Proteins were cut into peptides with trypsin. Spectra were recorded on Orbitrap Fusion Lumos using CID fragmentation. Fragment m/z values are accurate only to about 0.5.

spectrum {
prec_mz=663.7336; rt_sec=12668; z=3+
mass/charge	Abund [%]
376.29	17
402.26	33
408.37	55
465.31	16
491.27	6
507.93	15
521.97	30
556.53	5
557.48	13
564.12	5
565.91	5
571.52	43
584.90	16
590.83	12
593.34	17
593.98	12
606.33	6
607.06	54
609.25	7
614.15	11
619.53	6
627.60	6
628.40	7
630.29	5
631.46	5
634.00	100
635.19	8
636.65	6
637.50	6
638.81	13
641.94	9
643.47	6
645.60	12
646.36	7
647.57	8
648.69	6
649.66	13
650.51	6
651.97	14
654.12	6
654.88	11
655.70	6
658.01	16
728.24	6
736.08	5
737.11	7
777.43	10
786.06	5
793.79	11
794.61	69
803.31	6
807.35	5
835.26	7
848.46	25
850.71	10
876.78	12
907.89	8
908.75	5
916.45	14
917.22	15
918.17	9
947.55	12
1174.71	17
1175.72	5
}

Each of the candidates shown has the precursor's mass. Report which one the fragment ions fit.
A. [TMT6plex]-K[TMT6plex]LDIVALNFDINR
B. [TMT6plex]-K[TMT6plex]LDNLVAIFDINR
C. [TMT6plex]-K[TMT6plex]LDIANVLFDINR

Final answer: B, [TMT6plex]-K[TMT6plex]LDNLVAIFDINR.

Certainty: very high
Marked peaks: b10++ (794.61), b3++ (408.37), b7++ (607.06), b6++ (571.52), y3+ (402.26), b5++ or y9-H2O++ (521.97), y7+ (848.46), y10+ (1174.71), b4++ or y8-H2O++ (465.31), p-H2O+++ (658.01), y11++ (645.60), y8+ (947.55), y6+ (777.43), b9++ (737.11), y10+ 13C (1175.72)